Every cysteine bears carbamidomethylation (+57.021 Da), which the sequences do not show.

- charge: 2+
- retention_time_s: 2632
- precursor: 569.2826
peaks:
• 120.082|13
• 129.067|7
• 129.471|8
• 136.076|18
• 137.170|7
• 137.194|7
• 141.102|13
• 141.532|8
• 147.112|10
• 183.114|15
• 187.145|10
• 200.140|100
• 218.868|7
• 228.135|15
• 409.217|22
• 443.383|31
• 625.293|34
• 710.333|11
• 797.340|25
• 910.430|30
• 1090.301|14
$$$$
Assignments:
120.082 → immonium F
200.140 → a2+
228.135 → b2+
409.217 → y3+
625.293 → y5+
797.340 → y7+
910.430 → y8+
Peptide matches:
1. NIIGDTDFSR, probability 90%
Modified residues: none
Monoisotopic mass: 1136.5462 Da
Precursor mass error: +3.9 ppm
Share of listed intensity explained: 59%
Protein: Methyl-accepting chemotaxis protein (HMPREF9195_00228, A0AA87TFH6)
Position in protein: 201-210

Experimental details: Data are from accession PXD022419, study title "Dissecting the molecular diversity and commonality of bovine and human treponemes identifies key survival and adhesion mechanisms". For digestion, trypsin was used. The instrument in this experiment was Q Exactive.